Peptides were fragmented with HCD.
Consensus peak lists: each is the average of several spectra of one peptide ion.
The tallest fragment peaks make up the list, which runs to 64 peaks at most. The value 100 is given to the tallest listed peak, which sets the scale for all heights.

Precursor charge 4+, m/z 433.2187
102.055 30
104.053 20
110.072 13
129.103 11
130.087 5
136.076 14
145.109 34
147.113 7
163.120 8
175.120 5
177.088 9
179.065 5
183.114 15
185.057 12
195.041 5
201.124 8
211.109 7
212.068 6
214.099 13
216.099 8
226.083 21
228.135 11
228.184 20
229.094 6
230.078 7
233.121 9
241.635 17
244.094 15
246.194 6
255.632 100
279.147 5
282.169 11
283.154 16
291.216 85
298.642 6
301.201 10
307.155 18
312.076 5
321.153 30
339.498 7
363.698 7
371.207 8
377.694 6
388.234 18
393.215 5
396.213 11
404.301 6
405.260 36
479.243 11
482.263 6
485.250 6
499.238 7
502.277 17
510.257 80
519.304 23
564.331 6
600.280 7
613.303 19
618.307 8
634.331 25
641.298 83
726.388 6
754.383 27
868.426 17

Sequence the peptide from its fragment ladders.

The precursor's neutral mass is 1728.846 Da, given m/z 433.2187 and charge 4+.

y ladder, starting at 19.018 for water plus a proton, read from the C-terminus:
y1 291.216: +272.198 = K(+144.10)
y2 405.260: +114.044 = N
y3 519.304: +114.044 = N
y4 634.331: +115.027 = D
Final y -> MH+: 1095.52 = residues not identified by this step

The b ladder begins at 1.007 (a proton) and is read from the N-terminus:
b1 282.169: +281.162 = H with the terminal +144.10
b2 396.213: +114.044 = N
b3 510.257: +114.044 = N
b4 641.298: +131.041 = M
b5 754.383: +113.085 = L/I
b6 868.426: +114.043 = N

Between the cleavages of b 868.426 and y 634.331, by the precursor mass: 228.10 = perhaps D + L/I, or E + V, or M + P, or N + N (order unknown)

The steps fix (itraq4)-HNNMLN<gap 228.10>DNNK(itraq4), where a mass stands for residues that they leave open. L stands for leucine or isoleucine, which have the same mass.

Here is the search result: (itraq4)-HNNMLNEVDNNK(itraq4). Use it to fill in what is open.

228.10 = EV (calculated 228.111)
Peptide mass: 1728.846 Da (calculated).

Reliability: 99%
Labelled peaks: imm. E at 102.055 | imm. M at 104.053 | imm. H at 110.072 | tag ion at 145.109 | internal NE-CO at 216.099 | internal NE-H2O at 226.083 | internal LN at 228.135 | internal NN at 229.094 | internal DN at 230.078 | internal NE at 244.094 | b3 2+ at 255.632 | b1 at 282.169 | y1 at 291.216 | b4 2+ at 321.153 | b5 2+ at 377.694 | y2-NH3 at 388.234 | b2 at 396.213 | y2 at 405.260 | a3 at 482.263 | b7 2+ at 499.238 | y3-NH3 at 502.277 | b3 at 510.257 | y3 at 519.304 | a4 at 613.303 | y4 at 634.331 | b4 at 641.298 | a5 at 726.388 | b5 at 754.383 | b6 at 868.426